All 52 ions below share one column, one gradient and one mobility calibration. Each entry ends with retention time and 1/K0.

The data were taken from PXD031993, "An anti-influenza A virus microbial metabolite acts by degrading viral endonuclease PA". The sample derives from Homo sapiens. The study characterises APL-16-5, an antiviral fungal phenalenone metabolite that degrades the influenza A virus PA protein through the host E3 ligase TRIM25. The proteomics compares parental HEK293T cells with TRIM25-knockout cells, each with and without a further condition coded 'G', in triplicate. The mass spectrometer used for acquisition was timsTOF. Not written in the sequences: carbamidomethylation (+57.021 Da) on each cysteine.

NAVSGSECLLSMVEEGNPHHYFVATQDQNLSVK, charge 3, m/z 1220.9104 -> 1/K0 1.242, RT 67.3 min
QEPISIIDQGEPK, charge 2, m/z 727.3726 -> 1/K0 1.011, RT 41.4 min
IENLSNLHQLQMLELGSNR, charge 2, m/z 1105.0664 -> 1/K0 1.238, RT 61.2 min
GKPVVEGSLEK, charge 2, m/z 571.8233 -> 1/K0 0.915, RT 10.8 min
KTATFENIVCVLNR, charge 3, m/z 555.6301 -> 1/K0 0.799, RT 56.2 min
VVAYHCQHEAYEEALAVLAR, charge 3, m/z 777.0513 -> 1/K0 0.965, RT 54.0 min
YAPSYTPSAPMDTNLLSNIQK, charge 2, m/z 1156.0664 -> 1/K0 1.264, RT 63.8 min
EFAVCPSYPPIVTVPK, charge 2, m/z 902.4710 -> 1/K0 1.142, RT 66.4 min
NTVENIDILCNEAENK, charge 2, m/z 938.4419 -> 1/K0 1.128, RT 47.4 min
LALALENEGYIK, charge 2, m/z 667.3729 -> 1/K0 0.985, RT 52.9 min
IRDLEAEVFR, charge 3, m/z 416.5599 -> 1/K0 0.759, RT 37.8 min
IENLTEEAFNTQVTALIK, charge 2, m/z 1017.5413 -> 1/K0 1.232, RT 76.0 min
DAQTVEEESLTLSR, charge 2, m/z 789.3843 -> 1/K0 1.054, RT 40.2 min
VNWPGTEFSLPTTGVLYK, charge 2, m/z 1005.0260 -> 1/K0 1.192, RT 79.5 min
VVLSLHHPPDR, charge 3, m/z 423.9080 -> 1/K0 0.780, RT 17.3 min
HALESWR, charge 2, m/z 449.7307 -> 1/K0 0.822, RT 13.6 min
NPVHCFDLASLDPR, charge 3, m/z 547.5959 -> 1/K0 0.829, RT 50.5 min
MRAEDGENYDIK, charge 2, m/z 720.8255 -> 1/K0 1.011, RT 13.6 min
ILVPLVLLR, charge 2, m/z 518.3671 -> 1/K0 0.863, RT 82.5 min
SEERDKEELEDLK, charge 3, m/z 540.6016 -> 1/K0 0.834, RT 14.1 min
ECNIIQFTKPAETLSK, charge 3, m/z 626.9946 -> 1/K0 0.913, RT 45.8 min
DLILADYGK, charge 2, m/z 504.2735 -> 1/K0 0.852, RT 46.3 min
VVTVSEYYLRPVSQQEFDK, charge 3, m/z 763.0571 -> 1/K0 0.970, RT 51.7 min
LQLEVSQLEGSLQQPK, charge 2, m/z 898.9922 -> 1/K0 1.133, RT 59.5 min
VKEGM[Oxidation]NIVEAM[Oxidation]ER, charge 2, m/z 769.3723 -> 1/K0 1.024, RT 11.8 min
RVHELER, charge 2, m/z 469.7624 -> 1/K0 0.842, RT 6.5 min
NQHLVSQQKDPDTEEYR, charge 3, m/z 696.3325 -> 1/K0 0.895, RT 9.5 min
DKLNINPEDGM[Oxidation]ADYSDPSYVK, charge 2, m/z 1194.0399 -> 1/K0 1.249, RT 38.3 min
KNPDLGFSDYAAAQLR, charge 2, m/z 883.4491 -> 1/K0 1.111, RT 46.4 min
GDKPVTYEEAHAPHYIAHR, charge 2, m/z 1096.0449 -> 1/K0 1.234, RT 13.5 min
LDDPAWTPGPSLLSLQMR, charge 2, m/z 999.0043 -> 1/K0 1.170, RT 79.5 min
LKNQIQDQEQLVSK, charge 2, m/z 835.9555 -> 1/K0 1.097, RT 19.2 min
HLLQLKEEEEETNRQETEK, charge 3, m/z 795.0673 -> 1/K0 1.006, RT 15.9 min
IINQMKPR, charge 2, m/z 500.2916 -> 1/K0 0.887, RT 8.7 min
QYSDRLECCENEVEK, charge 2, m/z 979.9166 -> 1/K0 1.140, RT 19.0 min
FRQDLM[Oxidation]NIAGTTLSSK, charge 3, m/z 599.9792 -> 1/K0 0.830, RT 37.2 min
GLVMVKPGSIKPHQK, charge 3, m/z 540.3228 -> 1/K0 0.874, RT 17.1 min
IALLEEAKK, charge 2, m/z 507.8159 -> 1/K0 0.862, RT 24.2 min
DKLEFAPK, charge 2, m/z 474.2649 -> 1/K0 0.843, RT 20.1 min
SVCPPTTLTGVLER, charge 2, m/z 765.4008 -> 1/K0 1.038, RT 54.2 min
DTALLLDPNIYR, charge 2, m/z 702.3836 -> 1/K0 0.999, RT 66.2 min
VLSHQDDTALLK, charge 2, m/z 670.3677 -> 1/K0 0.999, RT 22.1 min
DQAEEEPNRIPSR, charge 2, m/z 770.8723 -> 1/K0 1.000, RT 11.3 min
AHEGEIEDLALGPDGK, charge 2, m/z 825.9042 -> 1/K0 1.060, RT 36.6 min
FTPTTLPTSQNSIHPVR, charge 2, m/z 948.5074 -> 1/K0 1.244, RT 35.9 min
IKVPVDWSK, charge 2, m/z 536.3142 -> 1/K0 0.874, RT 35.7 min
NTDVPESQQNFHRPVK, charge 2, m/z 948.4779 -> 1/K0 1.119, RT 11.4 min
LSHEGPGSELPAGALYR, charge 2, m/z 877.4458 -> 1/K0 1.099, RT 35.8 min
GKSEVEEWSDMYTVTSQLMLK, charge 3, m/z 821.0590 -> 1/K0 0.953, RT 78.8 min
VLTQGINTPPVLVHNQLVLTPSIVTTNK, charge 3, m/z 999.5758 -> 1/K0 1.083, RT 72.1 min
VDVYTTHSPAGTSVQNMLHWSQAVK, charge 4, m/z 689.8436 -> 1/K0 0.940, RT 56.4 min
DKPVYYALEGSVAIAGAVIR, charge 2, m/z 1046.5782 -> 1/K0 1.232, RT 79.2 min